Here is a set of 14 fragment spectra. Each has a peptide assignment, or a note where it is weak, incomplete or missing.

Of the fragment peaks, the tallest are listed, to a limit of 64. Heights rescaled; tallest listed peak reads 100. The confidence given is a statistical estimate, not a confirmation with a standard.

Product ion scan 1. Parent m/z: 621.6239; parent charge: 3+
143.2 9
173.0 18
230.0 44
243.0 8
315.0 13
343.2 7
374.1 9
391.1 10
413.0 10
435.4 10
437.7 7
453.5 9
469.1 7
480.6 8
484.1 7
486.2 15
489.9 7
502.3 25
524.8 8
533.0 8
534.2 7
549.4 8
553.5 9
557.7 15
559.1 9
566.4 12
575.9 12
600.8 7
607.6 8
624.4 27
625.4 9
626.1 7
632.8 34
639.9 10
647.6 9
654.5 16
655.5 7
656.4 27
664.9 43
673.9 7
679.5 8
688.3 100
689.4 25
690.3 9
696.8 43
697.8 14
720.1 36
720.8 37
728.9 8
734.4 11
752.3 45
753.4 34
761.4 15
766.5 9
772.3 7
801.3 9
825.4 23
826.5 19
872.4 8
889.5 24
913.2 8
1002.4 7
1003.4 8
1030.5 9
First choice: DGGLQNM[+15.9949]ELHGM[+15.9949]IM[+15.9949]LR, 0.99
Precursor error: +0.7 ppm
Matched intensity: 23%
Fragment assignments: 435.4 [y3], 752.3 [y6], 889.5 [y7], 1002.4 [y8], 566.4 [y9^2+], 639.9 [y10^2+], 696.8 [y11^2+], 173.0 [b2], 230.0 [b3], 343.2 [b4], 872.4 [y7-NH3], 575.9 [b11-H2O^2+]

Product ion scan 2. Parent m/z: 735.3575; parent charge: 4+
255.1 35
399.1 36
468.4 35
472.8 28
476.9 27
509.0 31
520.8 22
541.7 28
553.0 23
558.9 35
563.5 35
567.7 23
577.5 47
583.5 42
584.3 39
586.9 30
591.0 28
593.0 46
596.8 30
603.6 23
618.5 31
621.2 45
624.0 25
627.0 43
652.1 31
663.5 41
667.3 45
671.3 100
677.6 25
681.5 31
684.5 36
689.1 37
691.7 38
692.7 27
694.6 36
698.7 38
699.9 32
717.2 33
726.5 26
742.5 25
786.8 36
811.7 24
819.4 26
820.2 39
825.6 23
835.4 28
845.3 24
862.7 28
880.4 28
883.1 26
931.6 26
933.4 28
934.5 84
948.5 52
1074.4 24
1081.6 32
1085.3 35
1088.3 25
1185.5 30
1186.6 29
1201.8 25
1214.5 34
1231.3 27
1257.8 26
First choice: unassigned

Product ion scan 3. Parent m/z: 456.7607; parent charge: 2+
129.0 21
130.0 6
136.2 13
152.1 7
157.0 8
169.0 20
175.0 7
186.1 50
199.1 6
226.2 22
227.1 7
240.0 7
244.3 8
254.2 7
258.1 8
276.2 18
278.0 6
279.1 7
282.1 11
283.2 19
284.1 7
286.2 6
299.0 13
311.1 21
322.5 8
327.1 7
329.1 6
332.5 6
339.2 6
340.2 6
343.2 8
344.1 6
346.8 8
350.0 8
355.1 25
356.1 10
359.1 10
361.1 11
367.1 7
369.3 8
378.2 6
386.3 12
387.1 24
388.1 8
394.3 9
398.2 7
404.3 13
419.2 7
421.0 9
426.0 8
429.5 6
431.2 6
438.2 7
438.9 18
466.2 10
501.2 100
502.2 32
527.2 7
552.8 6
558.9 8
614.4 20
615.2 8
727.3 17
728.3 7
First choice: unidentified

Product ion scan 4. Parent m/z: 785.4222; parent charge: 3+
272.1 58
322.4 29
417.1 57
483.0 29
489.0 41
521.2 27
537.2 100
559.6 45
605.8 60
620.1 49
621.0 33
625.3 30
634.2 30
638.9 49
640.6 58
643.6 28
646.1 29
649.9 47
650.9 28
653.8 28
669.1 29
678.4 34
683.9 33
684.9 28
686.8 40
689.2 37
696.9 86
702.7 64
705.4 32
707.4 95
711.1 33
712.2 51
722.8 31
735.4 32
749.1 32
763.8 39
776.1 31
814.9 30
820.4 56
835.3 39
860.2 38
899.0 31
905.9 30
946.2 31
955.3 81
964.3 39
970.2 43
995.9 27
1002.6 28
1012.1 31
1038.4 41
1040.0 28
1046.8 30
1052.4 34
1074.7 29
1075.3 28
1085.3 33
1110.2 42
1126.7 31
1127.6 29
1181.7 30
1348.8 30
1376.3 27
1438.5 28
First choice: unassigned

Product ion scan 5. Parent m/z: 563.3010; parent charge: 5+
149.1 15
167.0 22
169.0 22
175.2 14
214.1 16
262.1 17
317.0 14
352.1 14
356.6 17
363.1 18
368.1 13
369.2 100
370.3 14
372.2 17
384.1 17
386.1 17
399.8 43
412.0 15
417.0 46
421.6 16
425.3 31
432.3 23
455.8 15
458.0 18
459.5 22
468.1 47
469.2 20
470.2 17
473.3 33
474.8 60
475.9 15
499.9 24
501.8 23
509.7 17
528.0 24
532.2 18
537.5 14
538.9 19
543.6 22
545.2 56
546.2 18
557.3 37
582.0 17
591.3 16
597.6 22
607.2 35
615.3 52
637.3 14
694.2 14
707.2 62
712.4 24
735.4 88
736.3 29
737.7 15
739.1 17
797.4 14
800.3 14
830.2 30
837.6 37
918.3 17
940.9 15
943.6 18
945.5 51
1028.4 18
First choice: NRDLHVPIPAVAEM[+15.9949]NPNVNVFVPPR via the M+1 peak, 0.98
Matched intensity: 42%
Fragment assignments: 175.2 [y1], 369.2 [y3], 468.1 [y4], 615.3 [y5], 386.1 [b3], 735.4 [b6], 417.0 [b7^2+], 945.5 [b8], 473.3 [b8^2+], 557.3 [b10^2+], 607.2 [b11^2+], 707.2 [b13^2+], 837.6 [b15^2+], 368.1 [b3-H2O or b6^2+], 370.3 [y3 iso1], 469.2 [y4 iso1], 736.3 [b6 iso1]

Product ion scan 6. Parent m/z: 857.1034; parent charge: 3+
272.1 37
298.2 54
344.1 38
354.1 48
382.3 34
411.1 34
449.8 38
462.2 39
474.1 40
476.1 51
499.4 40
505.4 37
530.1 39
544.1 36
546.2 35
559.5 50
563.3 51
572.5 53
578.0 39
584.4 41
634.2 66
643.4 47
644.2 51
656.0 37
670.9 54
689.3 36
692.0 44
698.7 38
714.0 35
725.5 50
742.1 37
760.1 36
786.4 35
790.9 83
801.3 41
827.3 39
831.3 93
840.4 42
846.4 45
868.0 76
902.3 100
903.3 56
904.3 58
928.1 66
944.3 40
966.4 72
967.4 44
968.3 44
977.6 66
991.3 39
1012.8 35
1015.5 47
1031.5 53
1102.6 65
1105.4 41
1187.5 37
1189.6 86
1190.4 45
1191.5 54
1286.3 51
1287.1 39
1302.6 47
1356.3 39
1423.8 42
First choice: no peptide assigned

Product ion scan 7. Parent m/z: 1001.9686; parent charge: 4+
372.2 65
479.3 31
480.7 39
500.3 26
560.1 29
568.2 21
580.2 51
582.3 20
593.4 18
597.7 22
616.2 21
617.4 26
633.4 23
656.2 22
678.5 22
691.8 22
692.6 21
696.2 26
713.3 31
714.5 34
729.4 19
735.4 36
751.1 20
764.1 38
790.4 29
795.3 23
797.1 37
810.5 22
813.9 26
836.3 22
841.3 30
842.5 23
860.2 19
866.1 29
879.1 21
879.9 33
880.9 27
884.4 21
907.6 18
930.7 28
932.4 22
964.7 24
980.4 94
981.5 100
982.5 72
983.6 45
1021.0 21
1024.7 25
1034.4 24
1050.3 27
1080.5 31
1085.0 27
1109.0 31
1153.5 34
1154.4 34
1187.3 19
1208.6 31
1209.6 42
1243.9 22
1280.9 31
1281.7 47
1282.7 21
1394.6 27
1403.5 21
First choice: no confident match

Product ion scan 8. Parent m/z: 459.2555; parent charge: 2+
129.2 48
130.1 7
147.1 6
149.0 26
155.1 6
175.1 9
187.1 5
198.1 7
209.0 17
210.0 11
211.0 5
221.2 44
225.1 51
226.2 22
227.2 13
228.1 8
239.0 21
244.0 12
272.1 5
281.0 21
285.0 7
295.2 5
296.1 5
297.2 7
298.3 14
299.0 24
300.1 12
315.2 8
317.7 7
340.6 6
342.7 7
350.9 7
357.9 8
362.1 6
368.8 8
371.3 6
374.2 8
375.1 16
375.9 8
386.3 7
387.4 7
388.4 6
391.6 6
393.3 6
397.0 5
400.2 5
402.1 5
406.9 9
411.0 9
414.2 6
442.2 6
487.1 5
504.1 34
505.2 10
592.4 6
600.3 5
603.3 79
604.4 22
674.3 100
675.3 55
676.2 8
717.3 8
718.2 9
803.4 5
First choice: unknown

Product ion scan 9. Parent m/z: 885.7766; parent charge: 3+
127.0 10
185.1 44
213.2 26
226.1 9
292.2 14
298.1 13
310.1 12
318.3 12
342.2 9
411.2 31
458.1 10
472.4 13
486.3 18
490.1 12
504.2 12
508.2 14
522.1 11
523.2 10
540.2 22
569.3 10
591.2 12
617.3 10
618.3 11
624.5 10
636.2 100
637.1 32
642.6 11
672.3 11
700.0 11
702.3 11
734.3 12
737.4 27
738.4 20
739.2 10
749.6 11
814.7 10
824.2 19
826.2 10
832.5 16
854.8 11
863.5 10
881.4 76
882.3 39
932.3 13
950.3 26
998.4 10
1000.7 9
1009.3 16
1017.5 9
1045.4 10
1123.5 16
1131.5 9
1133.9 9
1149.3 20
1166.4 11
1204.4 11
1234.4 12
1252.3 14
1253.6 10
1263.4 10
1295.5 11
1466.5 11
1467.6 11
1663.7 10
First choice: unassigned

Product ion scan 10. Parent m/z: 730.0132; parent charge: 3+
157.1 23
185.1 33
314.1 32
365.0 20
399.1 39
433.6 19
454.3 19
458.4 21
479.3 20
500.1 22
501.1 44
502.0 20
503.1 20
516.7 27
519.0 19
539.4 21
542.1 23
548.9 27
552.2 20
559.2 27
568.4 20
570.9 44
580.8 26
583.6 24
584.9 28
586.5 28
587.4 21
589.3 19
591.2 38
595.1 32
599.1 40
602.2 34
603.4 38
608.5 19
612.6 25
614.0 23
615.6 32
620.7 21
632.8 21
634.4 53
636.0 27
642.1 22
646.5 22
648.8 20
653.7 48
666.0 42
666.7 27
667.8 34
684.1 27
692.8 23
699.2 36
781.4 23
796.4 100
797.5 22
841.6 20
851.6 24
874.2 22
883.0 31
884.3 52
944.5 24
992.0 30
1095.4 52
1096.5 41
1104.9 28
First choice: ALEAGGSTSAM[+15.9949]TPDSPPTPTQR, 0.99
Precursor error: +2.9 ppm
Matched intensity: 29%
Fragment assignments: 501.1 [y4], 602.2 [y5], 699.2 [y6], 796.4 [y7], 1095.4 [y10], 599.1 [y11^2+], 874.2 [y17^2+], 185.1 [b2], 314.1 [b3], 653.7 [b14^2+], 157.1 [a2 or y1-H2O], 502.0 [y4 iso1], 797.5 [y7 iso1], 1096.5 [y10 iso1]

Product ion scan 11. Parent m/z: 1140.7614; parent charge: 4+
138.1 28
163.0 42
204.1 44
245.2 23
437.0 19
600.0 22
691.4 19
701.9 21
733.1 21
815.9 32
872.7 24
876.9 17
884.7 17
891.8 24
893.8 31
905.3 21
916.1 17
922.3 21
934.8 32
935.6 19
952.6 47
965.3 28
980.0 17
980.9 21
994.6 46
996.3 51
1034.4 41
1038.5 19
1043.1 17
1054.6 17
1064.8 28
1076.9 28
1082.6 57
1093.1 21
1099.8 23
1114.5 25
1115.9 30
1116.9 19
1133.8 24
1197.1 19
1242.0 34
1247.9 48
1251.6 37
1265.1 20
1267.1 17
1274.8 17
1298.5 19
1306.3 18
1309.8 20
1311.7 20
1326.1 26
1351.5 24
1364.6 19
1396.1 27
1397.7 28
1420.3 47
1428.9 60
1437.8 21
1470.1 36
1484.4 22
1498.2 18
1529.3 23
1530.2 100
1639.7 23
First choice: none found

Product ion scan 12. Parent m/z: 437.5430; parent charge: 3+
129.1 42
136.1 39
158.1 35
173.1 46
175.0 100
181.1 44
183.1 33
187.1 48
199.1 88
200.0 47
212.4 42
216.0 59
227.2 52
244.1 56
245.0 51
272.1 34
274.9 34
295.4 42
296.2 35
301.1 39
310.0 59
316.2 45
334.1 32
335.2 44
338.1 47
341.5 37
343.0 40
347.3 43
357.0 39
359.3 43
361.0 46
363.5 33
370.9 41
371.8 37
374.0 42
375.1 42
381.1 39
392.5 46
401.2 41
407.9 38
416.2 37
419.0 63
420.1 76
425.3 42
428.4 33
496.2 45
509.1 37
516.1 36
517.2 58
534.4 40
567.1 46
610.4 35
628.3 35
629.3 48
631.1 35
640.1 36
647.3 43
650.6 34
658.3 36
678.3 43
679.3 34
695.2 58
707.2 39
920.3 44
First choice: TQPM[+15.9949]AAQAASYR, 0.99
Precursor error: -1.0 ppm
Matched intensity: 13%
Fragment assignments: 175.0 [y1], 338.1 [y2], 425.3 [y3], 496.2 [y4], 567.1 [y5], 695.2 [y6], 136.1 [imm. Y]

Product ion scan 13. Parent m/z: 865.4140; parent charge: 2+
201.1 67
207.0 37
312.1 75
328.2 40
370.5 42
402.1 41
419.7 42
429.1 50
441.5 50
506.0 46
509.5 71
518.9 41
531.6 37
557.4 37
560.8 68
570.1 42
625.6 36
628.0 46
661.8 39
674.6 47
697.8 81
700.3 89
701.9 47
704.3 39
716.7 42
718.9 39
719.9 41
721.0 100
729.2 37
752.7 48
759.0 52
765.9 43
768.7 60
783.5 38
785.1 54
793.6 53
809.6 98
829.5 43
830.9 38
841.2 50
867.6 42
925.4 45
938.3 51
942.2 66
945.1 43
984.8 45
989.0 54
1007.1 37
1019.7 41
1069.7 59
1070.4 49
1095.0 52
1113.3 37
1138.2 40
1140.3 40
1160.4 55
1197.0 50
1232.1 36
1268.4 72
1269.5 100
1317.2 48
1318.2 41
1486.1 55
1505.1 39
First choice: unknown

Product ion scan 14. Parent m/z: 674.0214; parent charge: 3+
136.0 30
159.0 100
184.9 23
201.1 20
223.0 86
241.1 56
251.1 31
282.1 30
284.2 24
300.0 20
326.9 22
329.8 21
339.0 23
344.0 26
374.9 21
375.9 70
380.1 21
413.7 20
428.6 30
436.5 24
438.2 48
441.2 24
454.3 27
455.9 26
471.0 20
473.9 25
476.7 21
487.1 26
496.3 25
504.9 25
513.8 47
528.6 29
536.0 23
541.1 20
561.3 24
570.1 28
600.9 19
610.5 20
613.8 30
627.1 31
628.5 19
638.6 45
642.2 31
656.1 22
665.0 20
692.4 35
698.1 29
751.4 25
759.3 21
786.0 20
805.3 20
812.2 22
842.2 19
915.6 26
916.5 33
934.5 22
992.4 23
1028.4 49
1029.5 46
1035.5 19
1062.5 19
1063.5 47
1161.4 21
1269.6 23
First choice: no reliable match

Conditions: Organisms in this study: Rattus norvegicus and Mus musculus. The study asks how insulin regulates microtubules and the plus-end tracking protein network, centred on CLASP2 and G2L1, in 3T3-L1 adipocytes. Targeted phosphoproteomics of immunoprecipitated proteins in insulin-treated versus untreated cells, and G2L1 interactome studies, were done by gel-based LC-MS. Low-resolution MS/MS; allow 0.5 m/z on fragment masses.